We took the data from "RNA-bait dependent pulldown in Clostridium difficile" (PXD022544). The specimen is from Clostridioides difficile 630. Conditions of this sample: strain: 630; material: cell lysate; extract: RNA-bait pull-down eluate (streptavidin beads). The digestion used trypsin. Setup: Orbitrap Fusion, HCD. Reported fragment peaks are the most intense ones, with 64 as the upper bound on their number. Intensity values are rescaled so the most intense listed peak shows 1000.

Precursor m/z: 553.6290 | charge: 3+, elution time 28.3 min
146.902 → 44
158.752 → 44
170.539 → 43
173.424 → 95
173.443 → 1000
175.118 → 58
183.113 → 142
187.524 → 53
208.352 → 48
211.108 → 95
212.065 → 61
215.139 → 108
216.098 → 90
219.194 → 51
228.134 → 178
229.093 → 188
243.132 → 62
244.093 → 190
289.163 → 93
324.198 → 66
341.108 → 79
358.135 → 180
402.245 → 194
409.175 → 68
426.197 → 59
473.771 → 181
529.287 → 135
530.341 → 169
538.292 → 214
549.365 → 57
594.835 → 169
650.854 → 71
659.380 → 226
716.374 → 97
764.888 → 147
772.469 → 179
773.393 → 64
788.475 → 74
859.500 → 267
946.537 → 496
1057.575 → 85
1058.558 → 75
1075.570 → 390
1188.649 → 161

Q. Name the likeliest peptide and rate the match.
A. INNELESSLEKLNR [99%]

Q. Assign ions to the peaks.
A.
175.118 → y1
211.108 → b2-17
215.139 → EL-28 internal
216.098 → NE-28 internal
228.134 → b2
229.093 → NN internal
243.132 → EL internal
244.093 → NE internal
289.163 → y2
358.135 → NNE internal
402.245 → y3
473.771 → y8^2
529.287 → y9-18^2
530.341 → y4
538.292 → y9^2
594.835 → y10^2
659.380 → y5
716.374 → y12^2
764.888 → y13-17^2
772.469 → y6
773.393 → y13^2
859.500 → y7
946.537 → y8
1057.575 → y9-18
1058.558 → y9-17
1075.570 → y9
1188.649 → y10

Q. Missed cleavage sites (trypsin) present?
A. The chain stayed uncut after K11, which makes 1.

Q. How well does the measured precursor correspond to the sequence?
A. The calculated m/z is 553.6284, so the error is +1.0 ppm.